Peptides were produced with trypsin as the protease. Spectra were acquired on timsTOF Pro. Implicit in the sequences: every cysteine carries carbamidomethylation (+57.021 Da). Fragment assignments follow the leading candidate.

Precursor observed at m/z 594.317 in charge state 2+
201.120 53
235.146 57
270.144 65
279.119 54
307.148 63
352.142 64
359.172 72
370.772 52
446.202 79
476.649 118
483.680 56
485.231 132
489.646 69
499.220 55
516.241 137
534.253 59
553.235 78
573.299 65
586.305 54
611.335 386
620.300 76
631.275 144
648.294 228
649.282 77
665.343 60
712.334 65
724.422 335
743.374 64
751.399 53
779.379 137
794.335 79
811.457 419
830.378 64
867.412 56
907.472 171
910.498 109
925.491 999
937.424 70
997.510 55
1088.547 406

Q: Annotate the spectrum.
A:
- 201.120: int. SI
- 235.146: a2
- 359.172: b3-H2O
- 446.202: b4-H2O
- 611.335: y5
- 724.422: y6
- 811.457: y7
- 907.472: y8-H2O
- 925.491: y8
- 1088.547: y9

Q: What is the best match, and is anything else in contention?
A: VYNSISTYLK, probability 0.99

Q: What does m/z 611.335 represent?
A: m/z 611.335 is due to y5, that is, the last 5 residues (STYLK), charge 1+.

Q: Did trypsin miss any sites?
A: There are none.